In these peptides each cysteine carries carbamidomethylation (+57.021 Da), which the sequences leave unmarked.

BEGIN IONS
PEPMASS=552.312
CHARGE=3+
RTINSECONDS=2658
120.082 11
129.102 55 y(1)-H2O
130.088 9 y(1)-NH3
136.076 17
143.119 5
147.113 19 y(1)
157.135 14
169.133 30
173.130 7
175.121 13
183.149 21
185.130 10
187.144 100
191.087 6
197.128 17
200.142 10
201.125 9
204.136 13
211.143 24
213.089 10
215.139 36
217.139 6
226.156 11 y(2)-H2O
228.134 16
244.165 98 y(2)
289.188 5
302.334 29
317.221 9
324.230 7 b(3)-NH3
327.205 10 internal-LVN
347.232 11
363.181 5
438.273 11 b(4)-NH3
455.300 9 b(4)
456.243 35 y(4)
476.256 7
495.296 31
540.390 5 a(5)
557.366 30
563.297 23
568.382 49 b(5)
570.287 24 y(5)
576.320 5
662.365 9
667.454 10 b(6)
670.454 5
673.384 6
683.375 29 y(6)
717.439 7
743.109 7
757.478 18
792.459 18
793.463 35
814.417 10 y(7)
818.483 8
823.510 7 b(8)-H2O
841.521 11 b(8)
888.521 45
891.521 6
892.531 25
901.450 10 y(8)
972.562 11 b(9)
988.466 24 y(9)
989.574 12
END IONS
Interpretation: KLVNLVSSMLNPDPK
Certainty: very strong
Calculated mass: 1653.9124 Da
Bonds covered: 10 of 14
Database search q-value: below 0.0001
Source protein: non-specific serine/threonine protein kinase (QR46_1624, A0A132NWF2)
Organism: Giardia duodenalis
Precursor neutral mass: 1653.914 Da
Residues the ladder does not order: K1-N4, P12-D13
Another precursor seems to contribute: TLMSLPIISK, 2+, precursor 551.83. Ions: b(2) = 215.139, y(3) = 347.232, y(5) = 557.366, y(6) = 670.454, y(8) = 888.521

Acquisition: Source species: Giardia duodenalis assemblage B. The sample: strain: WBC6; material: trophozoites; genotype: wild type (untransfected); medium: modified TYI-S-33. enzyme=trypsin. Setup: Q Exactive HF, HCD.